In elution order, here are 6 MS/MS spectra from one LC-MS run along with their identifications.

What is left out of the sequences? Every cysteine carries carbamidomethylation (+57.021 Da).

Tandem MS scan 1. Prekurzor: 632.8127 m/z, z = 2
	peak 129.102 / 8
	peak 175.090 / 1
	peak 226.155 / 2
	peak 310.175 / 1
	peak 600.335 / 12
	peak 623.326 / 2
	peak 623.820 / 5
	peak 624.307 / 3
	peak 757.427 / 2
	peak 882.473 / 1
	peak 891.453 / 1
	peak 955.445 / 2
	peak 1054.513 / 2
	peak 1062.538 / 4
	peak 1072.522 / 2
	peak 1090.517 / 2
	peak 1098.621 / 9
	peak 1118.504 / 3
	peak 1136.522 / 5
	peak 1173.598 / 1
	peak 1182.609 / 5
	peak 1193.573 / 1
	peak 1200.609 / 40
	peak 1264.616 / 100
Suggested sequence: AMYSRKAM[+15.9949]YK, probability 85%
Molecular formula: C55H89N15O15S2
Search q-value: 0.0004
Protein: Large ribosomal subunit protein eL6 (RPL6, Q02878)
Precursor neutral mass: 1263.611 Da
Assigned peaks:
y1-H2O	129.102
a2	175.090
y2	310.175
b8-CH4SO	891.453
b8	955.445
b9-CH4SO	1054.513
y8	1062.538
a9	1090.517
b9	1118.504
y9	1193.573
parent	1264.616

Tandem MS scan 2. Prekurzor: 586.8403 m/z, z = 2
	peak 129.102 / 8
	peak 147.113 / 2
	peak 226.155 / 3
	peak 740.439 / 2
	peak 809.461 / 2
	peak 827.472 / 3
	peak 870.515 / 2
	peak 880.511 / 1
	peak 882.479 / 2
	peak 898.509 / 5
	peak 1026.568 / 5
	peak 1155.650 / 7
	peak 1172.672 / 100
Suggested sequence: RVLVNSASAQK, probability 90%
Molecular formula: C49H89N17O16
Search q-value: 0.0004
Protein: CLIP-associating protein 2 (CLASP2, O75122)
Precursor neutral mass: 1171.666 Da
Assigned peaks:
y1-H2O	129.102
y1	147.113
b7	740.439
b8-H2O	809.461
b8	827.472
a9	870.515
b9	898.509
b10	1026.568
parent	1172.672

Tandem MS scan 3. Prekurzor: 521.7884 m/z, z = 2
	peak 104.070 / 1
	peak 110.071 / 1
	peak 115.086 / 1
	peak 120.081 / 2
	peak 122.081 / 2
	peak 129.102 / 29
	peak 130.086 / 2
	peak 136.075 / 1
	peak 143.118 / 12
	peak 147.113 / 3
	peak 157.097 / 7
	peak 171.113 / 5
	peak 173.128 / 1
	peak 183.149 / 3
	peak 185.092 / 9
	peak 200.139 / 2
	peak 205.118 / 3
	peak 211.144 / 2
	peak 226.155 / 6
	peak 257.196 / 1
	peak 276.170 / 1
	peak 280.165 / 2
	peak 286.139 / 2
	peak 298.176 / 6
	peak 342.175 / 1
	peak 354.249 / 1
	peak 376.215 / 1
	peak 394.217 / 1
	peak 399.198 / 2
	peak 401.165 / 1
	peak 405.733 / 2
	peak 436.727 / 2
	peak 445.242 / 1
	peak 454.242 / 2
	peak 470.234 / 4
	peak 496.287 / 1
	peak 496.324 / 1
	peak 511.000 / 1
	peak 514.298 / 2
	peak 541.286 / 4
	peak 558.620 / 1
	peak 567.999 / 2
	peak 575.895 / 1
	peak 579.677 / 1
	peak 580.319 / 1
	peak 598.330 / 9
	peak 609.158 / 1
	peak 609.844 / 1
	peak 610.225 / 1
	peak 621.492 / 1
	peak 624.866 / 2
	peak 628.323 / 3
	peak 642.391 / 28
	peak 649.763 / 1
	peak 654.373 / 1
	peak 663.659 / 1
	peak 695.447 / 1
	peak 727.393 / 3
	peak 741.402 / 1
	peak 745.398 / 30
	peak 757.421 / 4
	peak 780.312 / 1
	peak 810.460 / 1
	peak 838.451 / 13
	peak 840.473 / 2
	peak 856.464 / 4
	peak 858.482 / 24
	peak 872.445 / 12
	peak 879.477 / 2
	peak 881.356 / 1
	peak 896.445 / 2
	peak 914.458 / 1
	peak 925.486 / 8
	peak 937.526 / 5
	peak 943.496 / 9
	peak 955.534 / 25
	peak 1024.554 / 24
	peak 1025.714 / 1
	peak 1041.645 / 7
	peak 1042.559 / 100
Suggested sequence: SPIFKAGHSV, probability 99%
Molecular formula: C48H75N13O13
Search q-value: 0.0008
Protein: Integrin alpha-L (ITGAL, P20701)
Precursor neutral mass: 1041.562 Da
Assigned peaks:
imm H	110.071
imm F	120.081
a2	157.097
b2	185.092
y2	205.118
b3-H2O	280.165
b3	298.176
y3	342.175
internal KAGH	394.217
y4	399.198
b4	445.242
b9-H2O 2+	454.242
y5	470.234
y6-H2O	580.319
y6	598.330
y7-H2O	727.393
y7	745.398
a8	810.460
b8	838.451
y8-H2O	840.473
y8	858.482
b9	925.486
y9-H2O	937.526
y9	955.534
parent	1042.559

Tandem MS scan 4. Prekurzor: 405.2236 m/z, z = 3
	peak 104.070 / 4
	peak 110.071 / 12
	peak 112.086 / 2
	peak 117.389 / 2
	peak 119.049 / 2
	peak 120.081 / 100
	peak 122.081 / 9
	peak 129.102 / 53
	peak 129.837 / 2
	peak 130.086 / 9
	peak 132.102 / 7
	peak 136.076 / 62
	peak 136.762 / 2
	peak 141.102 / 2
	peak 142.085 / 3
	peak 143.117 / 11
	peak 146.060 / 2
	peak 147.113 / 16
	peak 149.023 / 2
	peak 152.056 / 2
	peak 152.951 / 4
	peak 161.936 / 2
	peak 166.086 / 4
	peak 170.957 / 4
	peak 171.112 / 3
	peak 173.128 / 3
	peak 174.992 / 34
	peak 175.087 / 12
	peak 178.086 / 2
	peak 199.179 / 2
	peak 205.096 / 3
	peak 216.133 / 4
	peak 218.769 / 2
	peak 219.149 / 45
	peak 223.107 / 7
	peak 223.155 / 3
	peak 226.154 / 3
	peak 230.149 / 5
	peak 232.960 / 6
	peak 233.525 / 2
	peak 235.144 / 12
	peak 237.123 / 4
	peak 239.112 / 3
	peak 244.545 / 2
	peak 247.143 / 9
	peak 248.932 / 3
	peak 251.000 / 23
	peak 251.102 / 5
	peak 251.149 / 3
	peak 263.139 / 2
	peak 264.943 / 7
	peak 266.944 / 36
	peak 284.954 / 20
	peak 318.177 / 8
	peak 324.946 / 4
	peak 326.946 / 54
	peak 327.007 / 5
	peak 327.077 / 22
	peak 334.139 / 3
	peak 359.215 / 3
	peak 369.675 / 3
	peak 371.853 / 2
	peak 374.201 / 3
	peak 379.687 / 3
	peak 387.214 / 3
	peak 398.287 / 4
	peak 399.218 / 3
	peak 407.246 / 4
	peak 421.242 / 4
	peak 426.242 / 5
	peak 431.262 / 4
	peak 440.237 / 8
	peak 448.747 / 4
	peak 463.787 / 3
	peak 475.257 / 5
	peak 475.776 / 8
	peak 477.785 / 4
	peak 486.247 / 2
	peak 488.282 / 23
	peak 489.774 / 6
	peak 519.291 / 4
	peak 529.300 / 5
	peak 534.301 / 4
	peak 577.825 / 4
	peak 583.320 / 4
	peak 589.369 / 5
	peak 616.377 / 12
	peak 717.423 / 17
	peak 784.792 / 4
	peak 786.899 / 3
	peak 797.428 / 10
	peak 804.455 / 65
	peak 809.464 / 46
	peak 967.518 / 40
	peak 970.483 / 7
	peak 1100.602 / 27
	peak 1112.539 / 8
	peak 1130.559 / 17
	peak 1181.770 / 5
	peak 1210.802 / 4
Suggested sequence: FVYSTKGIGNK, probability 99%
Molecular formula: C56H88N14O16
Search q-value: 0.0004
Protein: Histone-lysine N-methyltransferase NSD3 (NSD3, Q9BZ95)
Precursor neutral mass: 1212.649 Da
Assigned peaks:
imm F	120.081
y1-H2O	129.102
y1-NH3	130.086
imm Y	136.076
internal GI-CO	143.117
y1	147.113
internal GI	171.112
y4 2+	216.133
a2	219.149
internal YS-CO	223.107
internal TK	230.149
internal VY-CO	235.144
b2	247.143
internal YS	251.102
internal VY	263.139
y3	318.177
y7 2+	359.215
internal STKG	374.201
parent-H2O 3+	399.218
y4	431.262
b8-NH3 2+	440.237
b8 2+	448.747
y9-H2O 2+	475.257
y5	488.282
y6	616.377
y7	717.423
y8	804.455
y9	967.518

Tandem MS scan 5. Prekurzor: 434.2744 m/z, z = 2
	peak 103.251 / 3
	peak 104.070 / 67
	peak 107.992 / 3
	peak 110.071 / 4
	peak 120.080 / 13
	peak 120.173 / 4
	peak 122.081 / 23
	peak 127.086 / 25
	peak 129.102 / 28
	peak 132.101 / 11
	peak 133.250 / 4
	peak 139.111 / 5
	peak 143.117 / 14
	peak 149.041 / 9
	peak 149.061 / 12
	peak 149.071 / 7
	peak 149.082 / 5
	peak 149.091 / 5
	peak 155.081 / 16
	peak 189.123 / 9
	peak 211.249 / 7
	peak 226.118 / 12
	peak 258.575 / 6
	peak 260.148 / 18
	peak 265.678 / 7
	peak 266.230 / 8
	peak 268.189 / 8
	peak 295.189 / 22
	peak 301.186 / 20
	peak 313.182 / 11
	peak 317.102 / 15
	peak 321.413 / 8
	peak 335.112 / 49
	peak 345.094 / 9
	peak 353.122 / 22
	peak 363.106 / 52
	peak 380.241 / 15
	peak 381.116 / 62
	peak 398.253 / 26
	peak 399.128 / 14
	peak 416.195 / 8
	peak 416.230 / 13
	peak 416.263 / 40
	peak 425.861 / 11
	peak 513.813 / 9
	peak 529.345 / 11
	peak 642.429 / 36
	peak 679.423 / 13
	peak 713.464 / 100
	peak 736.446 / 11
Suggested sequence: GPALRLAGL, probability 99%
Molecular formula: C39H70N12O10
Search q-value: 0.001
Protein: Rhotekin-2 (RTKN2, Q8IZC4)
Precursor neutral mass: 866.534 Da
Assigned peaks:
a2	127.086
y1	132.101
b2	155.081
y2	189.123
b3	226.118
internal RLAG	398.253
y5	529.345
y6	642.429
b7	679.423
y7	713.464
b8	736.446

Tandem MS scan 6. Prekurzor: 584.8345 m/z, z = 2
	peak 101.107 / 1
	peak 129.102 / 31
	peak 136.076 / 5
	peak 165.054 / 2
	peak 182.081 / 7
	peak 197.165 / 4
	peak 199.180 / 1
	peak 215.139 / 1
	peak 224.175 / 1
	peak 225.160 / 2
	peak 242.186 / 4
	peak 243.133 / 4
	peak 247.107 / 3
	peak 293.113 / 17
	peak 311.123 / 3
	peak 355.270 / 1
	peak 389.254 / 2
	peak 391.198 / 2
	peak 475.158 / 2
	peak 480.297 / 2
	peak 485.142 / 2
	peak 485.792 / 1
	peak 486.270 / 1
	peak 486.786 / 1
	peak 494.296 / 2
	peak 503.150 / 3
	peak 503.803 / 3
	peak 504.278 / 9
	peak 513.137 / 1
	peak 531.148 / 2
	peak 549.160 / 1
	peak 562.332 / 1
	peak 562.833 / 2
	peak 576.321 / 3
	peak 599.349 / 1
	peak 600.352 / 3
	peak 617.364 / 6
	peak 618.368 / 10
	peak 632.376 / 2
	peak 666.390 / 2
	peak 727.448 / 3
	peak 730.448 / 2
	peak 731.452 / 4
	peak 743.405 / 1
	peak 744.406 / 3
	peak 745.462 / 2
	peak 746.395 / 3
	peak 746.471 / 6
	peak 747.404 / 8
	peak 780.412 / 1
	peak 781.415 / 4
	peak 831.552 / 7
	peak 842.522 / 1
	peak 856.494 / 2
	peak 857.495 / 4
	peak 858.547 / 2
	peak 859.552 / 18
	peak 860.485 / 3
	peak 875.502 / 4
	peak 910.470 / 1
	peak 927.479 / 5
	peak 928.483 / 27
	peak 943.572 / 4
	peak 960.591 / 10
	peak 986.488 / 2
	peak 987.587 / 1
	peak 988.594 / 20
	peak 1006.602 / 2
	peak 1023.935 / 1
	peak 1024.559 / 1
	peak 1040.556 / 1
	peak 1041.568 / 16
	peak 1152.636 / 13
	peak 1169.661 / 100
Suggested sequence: KLFDKLLEY, probability 99%
Molecular formula: C57H89N11O15
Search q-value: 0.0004
Protein: Apoptosis inhibitor 5 (API5, Q9BZZ5)
Precursor neutral mass: 1167.654 Da
Assigned peaks:
a1	101.107
imm Y	136.076
y1	182.081
b2-H2O	224.175
b2-NH3	225.160
b2	242.186
y2-H2O	293.113
y2	311.123
b3	389.254
b4-H2O	486.270
b8 2+	494.296
b4	504.278
parent-NH3 2+	576.321
b5	632.376
b6-H2O	727.448
b6	745.462
y6	780.412
b7	858.547
y7	927.479
b8	987.587
y8	1040.556

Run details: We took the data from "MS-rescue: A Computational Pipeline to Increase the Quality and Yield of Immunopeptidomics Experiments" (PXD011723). The sample originates from Homo sapiens. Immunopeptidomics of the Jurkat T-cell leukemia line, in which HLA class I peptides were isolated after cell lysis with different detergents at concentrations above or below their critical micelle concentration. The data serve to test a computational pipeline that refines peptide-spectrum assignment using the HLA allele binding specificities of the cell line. Conditions of this sample: strain: Jurkat; material: cells; health: T-cell acute lymphoblastic leukemia; treatment: lysis with Triton X-100; dose: 0.113% (w/v); detergent concentration: high relative to critical micelle concentration; extract: HLA class I immunoprecipitation (W6/32); fraction: pooled odd fractions. The workflow contained no protease digestion step. For these measurements the instrument was Orbitrap Fusion Lumos.